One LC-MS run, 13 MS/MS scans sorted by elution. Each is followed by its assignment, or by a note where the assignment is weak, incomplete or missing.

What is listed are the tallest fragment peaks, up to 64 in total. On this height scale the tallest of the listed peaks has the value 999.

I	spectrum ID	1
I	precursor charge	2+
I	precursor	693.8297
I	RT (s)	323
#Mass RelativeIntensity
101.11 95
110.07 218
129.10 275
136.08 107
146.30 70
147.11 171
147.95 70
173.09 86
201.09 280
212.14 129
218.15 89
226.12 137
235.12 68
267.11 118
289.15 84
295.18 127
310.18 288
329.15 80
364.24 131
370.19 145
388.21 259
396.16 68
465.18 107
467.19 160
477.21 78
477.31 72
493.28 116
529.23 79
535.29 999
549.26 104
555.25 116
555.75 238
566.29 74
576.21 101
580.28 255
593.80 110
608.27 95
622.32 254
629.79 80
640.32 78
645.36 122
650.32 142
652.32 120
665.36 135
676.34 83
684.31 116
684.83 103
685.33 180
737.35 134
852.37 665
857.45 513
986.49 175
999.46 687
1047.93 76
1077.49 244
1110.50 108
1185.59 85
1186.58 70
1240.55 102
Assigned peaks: y1 +K at 147.11, y2 +Y at 310.18, y4 +PQ at 535.29, y5 +D at 650.32, y8 +PHD at 999.46, y10^2 +MQ at 629.79, b3 +KMQ at 388.21, b5 +PH at 622.32, b6 +D at 737.35, b7 +D at 852.37, b9 +PQ at 1077.49, b10 +Y at 1240.55, y1-18 at 129.10, y9-17 at 1110.50, y9-18^2 at 555.25, y9-17^2 at 555.75, b3-18 at 370.19, a1 at 101.11, precursor-18^2 at 684.83, precursor-17^2 at 685.33, QP internal at 226.12, PH internal at 235.12, PHDD internal at 465.18, Imm-H at 110.07, Imm-Y at 136.08
Suggested sequence: KMQPHDDPQYK
Certainty: confident
Not ruled out: nothing close
Mods: none; Molecular formula: C60H91N17O19S; Calculated monoisotopic mass: 1385.6398 Da; Matched intensity: 59%; Cleavages seen: 7 of 10; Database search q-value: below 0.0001; Order taken from the database: M2-Q3, P4-H5, P8-Q9

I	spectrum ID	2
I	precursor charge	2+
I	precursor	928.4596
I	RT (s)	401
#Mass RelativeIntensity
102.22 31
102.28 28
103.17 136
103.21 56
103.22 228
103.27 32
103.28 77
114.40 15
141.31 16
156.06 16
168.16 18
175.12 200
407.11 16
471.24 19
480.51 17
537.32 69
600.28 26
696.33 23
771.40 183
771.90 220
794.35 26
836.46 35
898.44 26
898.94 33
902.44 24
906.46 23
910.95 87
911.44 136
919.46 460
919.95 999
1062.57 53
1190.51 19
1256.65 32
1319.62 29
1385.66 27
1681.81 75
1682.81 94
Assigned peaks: y1 +R at 175.12, y4 +AYK at 537.32, y7 +VAE at 836.46, y9 +PE at 1062.57, y11 +GH at 1256.65, y13^2 +RE at 771.40, b4 at 471.24, b5 +E at 600.28, b7 +GH at 794.35, b12 at 1319.62, b15 +AYK at 1681.81, precursor-18^2 at 919.46, precursor-17^2 at 919.95, y13^2 M+1 at 771.90, b15 M+1 at 1682.81
Suggested sequence: QADREGHPEVAEAYKR
Certainty: fairly confident
Not ruled out: nothing close
Mods: none; Molecular formula: C78H122N26O27; Calculated monoisotopic mass: 1854.8973 Da; Matched intensity: 70%; Cleavages seen: 7 of 15; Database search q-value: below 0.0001; Order taken from the database: Q1-D3, G6-H7, P8-E9, V10-E12, A13-K15

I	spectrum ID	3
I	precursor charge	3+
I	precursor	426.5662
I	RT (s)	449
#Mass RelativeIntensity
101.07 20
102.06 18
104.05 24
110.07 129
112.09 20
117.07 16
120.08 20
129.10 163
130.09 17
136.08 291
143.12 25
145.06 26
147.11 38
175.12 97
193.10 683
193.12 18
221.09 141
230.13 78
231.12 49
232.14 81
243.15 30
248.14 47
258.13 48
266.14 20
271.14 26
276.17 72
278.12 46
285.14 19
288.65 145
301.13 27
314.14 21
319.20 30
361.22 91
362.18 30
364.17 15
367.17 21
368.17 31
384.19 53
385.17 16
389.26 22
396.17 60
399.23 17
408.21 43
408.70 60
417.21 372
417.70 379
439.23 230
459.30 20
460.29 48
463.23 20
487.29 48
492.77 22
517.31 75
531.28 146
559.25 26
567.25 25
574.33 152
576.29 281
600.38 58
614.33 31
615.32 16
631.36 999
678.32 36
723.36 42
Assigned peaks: y1 +K at 147.11, y3 +TA at 319.20, y5 +PD at 531.28, y5^2 at 266.14, y6 +M(ox) at 678.32, b5 at 487.29, b6 +I at 600.38, y1-18 at 129.10, y1-17 at 130.09, a5 at 459.30, Imm-M at 104.05
Suggested sequence: TKSGIIM(ox)PDTAK
Certainty: fairly confident
Not ruled out: nothing close
Mods: oxidation on M7; Molecular formula: C54H96N14O19S; Calculated monoisotopic mass: 1276.6697 Da; Matched intensity: 10%; Cleavages seen: 5 of 11; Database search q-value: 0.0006; Order taken from the database: T1-I5, P8-D9, T10-A11

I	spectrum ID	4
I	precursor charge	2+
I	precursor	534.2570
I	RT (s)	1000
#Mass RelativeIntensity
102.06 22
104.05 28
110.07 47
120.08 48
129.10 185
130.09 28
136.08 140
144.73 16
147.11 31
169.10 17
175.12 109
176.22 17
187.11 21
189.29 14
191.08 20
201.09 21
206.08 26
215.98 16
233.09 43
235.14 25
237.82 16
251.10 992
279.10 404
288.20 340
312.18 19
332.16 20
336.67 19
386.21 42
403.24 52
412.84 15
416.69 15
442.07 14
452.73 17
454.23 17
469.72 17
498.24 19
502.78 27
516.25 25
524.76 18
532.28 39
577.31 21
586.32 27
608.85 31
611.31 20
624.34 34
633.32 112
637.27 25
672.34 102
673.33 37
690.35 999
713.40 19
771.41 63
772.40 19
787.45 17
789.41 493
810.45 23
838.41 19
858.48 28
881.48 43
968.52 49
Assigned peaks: y1 +R at 175.12, y2 +L at 288.20, y3 +D at 403.24, y4 +E at 532.28, y5 +T at 633.32, y6 +G at 690.35, y7 +V at 789.41, b2 +DY at 279.10, y3-17 at 386.21, y6-18 at 672.34, y6-18^2 at 336.67, a2 at 251.10, Imm-E at 102.06, Imm-Y at 136.08
Suggested sequence: DYVGTEDLR
Certainty: confident
Not ruled out: nothing close
Mods: none; Molecular formula: C45H70N12O18; Calculated monoisotopic mass: 1066.4931 Da; Matched intensity: 75%; Cleavages seen: 7 of 8; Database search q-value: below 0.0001; Order taken from the database: D1-Y2

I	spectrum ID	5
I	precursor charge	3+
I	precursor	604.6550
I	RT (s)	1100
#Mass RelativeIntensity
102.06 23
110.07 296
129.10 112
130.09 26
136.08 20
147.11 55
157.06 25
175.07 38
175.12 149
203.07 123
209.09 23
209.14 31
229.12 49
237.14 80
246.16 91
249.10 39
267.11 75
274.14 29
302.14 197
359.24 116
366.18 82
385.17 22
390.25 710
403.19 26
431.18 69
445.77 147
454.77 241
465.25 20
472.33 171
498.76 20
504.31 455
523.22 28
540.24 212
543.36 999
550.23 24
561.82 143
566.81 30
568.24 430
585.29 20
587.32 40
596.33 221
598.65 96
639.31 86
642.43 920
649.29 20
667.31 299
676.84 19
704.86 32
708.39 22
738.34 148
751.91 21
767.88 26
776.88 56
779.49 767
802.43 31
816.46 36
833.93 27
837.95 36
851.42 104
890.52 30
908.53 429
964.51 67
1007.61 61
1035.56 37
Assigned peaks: y1 +K at 147.11, y8 at 816.46, y15^2 at 837.95, b6^2 at 385.17, b8^2 +VK at 498.76, b12^2 at 676.84, b14^2 +EA at 776.88, y1-18 at 129.10, y1-17 at 130.09, b14-18^2 at 767.88, precursor-18^3 at 598.65, Imm-E at 102.06, Imm-H at 110.07
Suggested sequence: HTNREMVKGDLAEALK
Certainty: fairly confident
Not ruled out: nothing close
Mods: none; Molecular formula: C76H130N24O25S; Calculated monoisotopic mass: 1810.9360 Da; Matched intensity: 9%; Cleavages seen: 6 of 15; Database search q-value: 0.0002; Order taken from the database: T2-M6, V7-K8, G9-A12, E13-A14
Probable second peptide in the scan: SDVEHVALLAR (2+, m/z 605.34): y1 at 175.12, b2 at 203.07, y2 at 246.16, b3 at 302.14, y3 at 359.24, b4 at 431.18, y4 at 472.33, y5 at 543.36, b5 at 568.24, y6 at 642.43, b6 at 667.31, b7 at 738.34, y7 at 779.49, b8 at 851.42, y8 at 908.53, b9 at 964.51, y9 at 1007.61

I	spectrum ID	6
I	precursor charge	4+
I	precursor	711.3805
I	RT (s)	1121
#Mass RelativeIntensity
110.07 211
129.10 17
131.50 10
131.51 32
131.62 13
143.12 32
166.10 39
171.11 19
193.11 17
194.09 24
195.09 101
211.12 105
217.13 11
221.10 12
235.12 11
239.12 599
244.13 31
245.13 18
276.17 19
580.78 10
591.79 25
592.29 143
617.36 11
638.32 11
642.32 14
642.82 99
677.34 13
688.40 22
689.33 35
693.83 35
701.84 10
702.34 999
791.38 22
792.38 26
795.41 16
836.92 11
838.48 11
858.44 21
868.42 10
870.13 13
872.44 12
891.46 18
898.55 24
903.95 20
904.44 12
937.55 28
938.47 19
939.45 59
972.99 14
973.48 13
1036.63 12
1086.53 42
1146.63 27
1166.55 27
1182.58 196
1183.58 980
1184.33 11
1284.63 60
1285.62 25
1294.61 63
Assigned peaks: y6 at 617.36, y7 +A at 688.40, y9 +PL at 898.55, y16^2 at 868.42, y17^2 +A at 903.95, y24^3 at 858.44, y25^3 +V at 891.46, b2 +GI at 171.11, b8 at 838.48, b9 +V at 937.55, b10 +V at 1036.63, b18^2 at 972.99, y1-18 at 129.10, y21-17^2 at 1086.53, a2 at 143.12
Suggested sequence: GIVVREPSVVAM(ox)DM(ox)DNKAPLAVGDKAK
Certainty: fairly confident
Not ruled out: nothing close
Mods: oxidation on M12 and oxidation on M14; Molecular formula: C121H208N34O40S2; Calculated monoisotopic mass: 2841.4729 Da; Matched intensity: 7%; Cleavages seen: 9 of 26; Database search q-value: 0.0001; Order taken from the database: G1-I2, V4-S8, M12-A18, P19-L20, V22-K27

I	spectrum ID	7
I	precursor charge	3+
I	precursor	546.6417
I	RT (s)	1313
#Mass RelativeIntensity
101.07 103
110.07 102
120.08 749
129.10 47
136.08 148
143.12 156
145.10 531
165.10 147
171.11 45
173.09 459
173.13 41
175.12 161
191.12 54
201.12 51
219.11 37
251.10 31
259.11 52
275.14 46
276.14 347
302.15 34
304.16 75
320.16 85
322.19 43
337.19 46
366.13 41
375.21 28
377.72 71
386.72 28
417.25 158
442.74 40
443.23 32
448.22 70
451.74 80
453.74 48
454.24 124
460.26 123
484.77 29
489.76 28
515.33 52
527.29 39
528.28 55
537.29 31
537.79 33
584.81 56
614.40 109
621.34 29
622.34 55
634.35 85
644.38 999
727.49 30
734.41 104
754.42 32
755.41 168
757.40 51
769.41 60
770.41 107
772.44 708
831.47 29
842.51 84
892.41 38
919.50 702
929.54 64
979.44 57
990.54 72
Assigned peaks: y7 at 831.47, y8^2 +H at 484.77, y10^2 +AE at 584.81, y11^2 +V at 634.35, y13^2 +SL at 734.41, b2 +GL at 171.11, y1-18 at 129.10, a2 at 143.12, Imm-H at 110.07
Suggested sequence: GLSLVAEHGIWAKEK
Certainty: leaning
Not ruled out: nothing close
Probable second peptide in the scan: TAFQVQLER (2+, m/z 546.30): b2 at 173.09, y1 at 175.12, y2 at 304.16, b3 at 320.16, y3 at 417.25, b4 at 448.22, y5 at 644.38, y6 at 772.44, y7 at 919.50, y8 at 990.54

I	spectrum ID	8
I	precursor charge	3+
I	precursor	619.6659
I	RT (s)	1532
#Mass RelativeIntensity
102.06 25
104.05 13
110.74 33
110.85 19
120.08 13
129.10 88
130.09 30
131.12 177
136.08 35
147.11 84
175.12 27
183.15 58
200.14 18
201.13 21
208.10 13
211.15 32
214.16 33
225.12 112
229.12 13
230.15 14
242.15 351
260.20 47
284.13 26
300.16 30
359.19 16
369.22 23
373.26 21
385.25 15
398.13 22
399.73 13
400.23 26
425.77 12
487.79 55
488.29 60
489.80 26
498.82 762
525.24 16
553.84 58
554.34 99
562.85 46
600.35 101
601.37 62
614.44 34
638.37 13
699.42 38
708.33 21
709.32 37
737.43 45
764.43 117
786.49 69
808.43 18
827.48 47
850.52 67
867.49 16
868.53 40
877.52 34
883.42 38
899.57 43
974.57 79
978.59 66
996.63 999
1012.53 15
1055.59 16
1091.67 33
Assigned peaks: y1 +R at 175.12, y3 +VV at 373.26, y4 +D at 488.29, y5 +L at 601.37, y6 +Y at 764.43, y7 +L at 877.52, y8 +P at 974.57, y8^2 at 487.79, b2 +TK at 230.15, b3 +E at 359.19, b9 at 883.42, Imm-E at 102.06, Imm-Y at 136.08
Suggested sequence: TKEPGSPGEPLYLDVVR
Certainty: fairly confident
Not ruled out: nothing close
Mods: none; Molecular formula: C83H133N21O27; Calculated monoisotopic mass: 1855.9680 Da; Matched intensity: 13%; Cleavages seen: 9 of 16; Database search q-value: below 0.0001; Order taken from the database: T1-K2, P4-E9
Probable second peptide in the scan: LADIQVPSLQR (2+, m/z 620.36): b3 at 300.16, y5 at 600.35, y6 at 699.42, y7 at 827.48, y9 at 1055.59

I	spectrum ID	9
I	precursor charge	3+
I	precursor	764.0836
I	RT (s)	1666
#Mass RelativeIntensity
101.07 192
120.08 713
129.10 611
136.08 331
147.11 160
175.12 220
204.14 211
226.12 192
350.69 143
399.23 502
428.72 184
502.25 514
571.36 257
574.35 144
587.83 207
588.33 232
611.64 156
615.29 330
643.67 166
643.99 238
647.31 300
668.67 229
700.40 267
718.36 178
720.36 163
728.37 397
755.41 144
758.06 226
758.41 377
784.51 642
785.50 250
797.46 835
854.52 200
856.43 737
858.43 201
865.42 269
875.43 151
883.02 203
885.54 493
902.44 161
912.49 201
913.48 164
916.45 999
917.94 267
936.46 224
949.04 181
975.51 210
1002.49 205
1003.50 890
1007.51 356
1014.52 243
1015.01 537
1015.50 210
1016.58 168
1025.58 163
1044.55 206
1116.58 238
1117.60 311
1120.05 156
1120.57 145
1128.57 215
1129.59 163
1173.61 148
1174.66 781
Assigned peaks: y1 +K at 147.11, y2 +G at 204.14, y5 +KLE at 574.35, y7 +PI at 784.51, y8 +T at 885.54, y9 +M at 1016.58, y11 +GT at 1174.66, y11^2 at 587.83, b5 at 615.29, b6 +L at 728.37, b7 +Q at 856.43, b7^2 at 428.72, b8 +F at 1003.50, b8^2 at 502.25, b9 +I at 1116.58, b10 +G at 1173.61, y1-18 at 129.10, precursor-18^3 at 758.06, precursor-17^3 at 758.41, Imm-Q at 101.07, Imm-F at 120.08, y11^2 M+1 at 588.33
Suggested sequence: SREQNLQFIGTMTPIKLEGK
Certainty: confident
Not ruled out: nothing close
Mods: none; Molecular formula: C100H168N28O31S; Calculated monoisotopic mass: 2289.2151 Da; Matched intensity: 44%; Cleavages seen: 12 of 19; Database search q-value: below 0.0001; Order taken from the database: S1-N5, P14-I15, K16-E18

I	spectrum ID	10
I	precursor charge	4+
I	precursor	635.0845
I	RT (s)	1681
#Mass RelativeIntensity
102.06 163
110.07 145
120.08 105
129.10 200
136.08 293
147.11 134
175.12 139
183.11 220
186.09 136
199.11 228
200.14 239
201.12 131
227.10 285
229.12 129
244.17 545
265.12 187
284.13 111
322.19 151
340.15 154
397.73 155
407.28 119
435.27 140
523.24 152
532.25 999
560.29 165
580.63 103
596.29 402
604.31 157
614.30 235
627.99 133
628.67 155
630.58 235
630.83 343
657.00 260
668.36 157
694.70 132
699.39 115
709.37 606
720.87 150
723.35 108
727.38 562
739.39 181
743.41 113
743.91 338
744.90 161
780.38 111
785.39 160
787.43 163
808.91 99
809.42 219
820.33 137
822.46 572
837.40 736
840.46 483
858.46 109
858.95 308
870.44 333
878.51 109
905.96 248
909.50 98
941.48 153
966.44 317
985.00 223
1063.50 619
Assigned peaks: y1 +R at 175.12, y5 at 668.36, y6 +A at 739.39, y8 +GL at 909.50, y12^2 at 720.87, y13^2 +E at 785.39, y15^2 +GL at 870.44, y15^3 at 580.63, y16^2 +A at 905.96, y16^3 at 604.31, y17^2 +A at 941.48, y17^3 at 627.99, y18^2 +S at 985.00, y18^3 at 657.00, y19^3 +L at 694.70, b3-17 at 340.15, a2 at 200.14, precursor-18^4 at 630.58, precursor-17^4 at 630.83, Imm-E at 102.06, Imm-H at 110.07, Imm-F at 120.08
Suggested sequence: QVEVLSAAGLEHQHEGLASMFKR
Certainty: confident
Not ruled out: nothing close
Mods: none; Molecular formula: C110H177N33O34S; Calculated monoisotopic mass: 2536.2856 Da; Matched intensity: 26%; Cleavages seen: 11 of 22; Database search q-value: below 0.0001; Order taken from the database: Q1-V4, G9-L10, H12-E15, G16-L17, S19-K22
Probable second peptide in the scan: EYLAHLIPEGGYNAMPK (3+, m/z 634.99): y1 at 147.11, y2 at 244.17, y5 at 560.29, b5 at 614.30, y6 at 723.35, b6 at 727.38, y7 at 780.38, y8 at 837.40, b7 at 840.46, y9 at 966.44, y10 at 1063.50

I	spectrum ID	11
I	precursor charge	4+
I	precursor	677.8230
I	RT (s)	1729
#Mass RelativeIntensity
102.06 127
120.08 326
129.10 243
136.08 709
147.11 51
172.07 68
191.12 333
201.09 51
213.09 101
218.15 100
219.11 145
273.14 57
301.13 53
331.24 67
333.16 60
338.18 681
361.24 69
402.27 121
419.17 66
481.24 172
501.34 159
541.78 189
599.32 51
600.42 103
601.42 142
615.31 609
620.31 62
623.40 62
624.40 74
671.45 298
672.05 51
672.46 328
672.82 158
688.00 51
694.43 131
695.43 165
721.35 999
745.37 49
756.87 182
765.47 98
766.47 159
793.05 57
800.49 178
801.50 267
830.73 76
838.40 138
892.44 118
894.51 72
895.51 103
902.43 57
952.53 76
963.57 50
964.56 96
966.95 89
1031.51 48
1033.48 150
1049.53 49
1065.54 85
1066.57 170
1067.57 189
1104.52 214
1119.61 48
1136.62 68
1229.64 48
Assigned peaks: y2 +YR at 338.18, y9^2 at 541.78, y10^2 +F at 615.31, y11^2 +D at 672.82, y12^2 +P at 721.35, y12^3 at 481.24, y13^2 +A at 756.87, y14^2 +Y at 838.40, y15^2 +Q at 902.43, y16^2 +E at 966.95, b2 +AF at 219.11, b3 +N at 333.16, b8 at 1033.48, a2 at 191.12, PD internal at 213.09, NW-28 internal at 273.14, NW internal at 301.13, Imm-E at 102.06, Imm-F at 120.08, Imm-Y at 136.08
Suggested sequence: AFNWEKEQYAPDFPVGYGRDYR
Certainty: confident
Not ruled out: nothing close
Mods: none; Molecular formula: C126H170N32O36; Calculated monoisotopic mass: 2707.2455 Da; Matched intensity: 52%; Cleavages seen: 11 of 21; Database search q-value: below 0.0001; Order taken from the database: A1-F2, W4-K6, P14-D20, Y21-R22
Probable second peptide in the scan: KPLLGNAAEGNYEAVVALAK (3+, m/z 676.71): y1 at 147.11, y2 at 218.15, y3 at 331.24, y4 at 402.27, y5 at 501.34, y7 at 671.45, b7 at 694.43, b8 at 765.47, y8 at 800.49, b9 at 894.51

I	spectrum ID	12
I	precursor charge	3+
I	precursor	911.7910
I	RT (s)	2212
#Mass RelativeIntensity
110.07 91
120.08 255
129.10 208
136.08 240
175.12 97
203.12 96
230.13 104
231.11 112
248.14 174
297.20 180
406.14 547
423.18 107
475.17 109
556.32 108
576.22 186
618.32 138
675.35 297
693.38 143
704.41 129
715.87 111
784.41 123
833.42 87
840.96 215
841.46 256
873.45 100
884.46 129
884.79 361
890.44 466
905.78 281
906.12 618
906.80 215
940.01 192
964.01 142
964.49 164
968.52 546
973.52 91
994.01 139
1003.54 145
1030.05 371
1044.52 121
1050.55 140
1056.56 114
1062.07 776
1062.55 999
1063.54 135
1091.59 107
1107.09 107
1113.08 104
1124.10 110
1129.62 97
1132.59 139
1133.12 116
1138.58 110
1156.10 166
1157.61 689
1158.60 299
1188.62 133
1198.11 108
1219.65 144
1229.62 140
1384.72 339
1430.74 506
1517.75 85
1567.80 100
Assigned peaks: y1 +R at 175.12, y6 at 704.41, y11 at 1219.65, y13 +PN at 1430.74, y13^2 at 715.87, y14 +H at 1567.80, y14^2 at 784.41, y17^2 +IM(ox)V at 964.01, y19^2 +PV at 1062.07, y21^2 +ST at 1156.10, y22^2 +M(ox) at 1229.62, b3 +QFM(ox) at 423.18, y8-17 at 873.45, y21-64^2 at 1124.10, b3-17 at 406.14, a2 at 248.14, precursor-18^3 at 905.78, precursor-17^3 at 906.12, PVIM(ox)V internal at 556.32, Imm-H at 110.07, Imm-F at 120.08
Suggested sequence: QFM(ox)STPVIM(ox)VHPNDTIADTIALMR
Certainty: fairly confident
Not ruled out: nothing close
Mods: oxidation on M3 and oxidation on M9; Molecular formula: C118H193N31O37S3; Calculated monoisotopic mass: 2732.3336 Da; Matched intensity: 35%; Cleavages seen: 9 of 23; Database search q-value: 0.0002; Order taken from the database: Q1-F2, S4-T5, P6-V7, I8-V10, P12-N13, D14-D18, T19-M23

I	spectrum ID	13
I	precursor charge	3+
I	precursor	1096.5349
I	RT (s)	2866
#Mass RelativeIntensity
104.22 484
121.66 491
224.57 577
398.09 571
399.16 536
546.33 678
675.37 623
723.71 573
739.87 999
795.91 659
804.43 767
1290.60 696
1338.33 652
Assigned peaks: y5 at 546.33, y6 +E at 675.37, y11 at 1290.60, b16^2 at 795.91
Suggested sequence: TGSSTGINKAAFLDNIEFMEEDIEEQTGLK
Certainty: tentative
Not ruled out: nothing close

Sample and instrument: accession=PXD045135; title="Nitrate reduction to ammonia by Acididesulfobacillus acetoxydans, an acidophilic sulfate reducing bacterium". The analysed material came from Acididesulfobacillus acetoxydans. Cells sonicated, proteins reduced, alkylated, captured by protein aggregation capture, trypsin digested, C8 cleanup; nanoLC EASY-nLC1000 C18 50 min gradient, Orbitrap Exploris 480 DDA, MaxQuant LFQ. Peptides were generated by digestion with trypsin. Spectra from Orbitrap Exploris 480, fragmentation method HCD.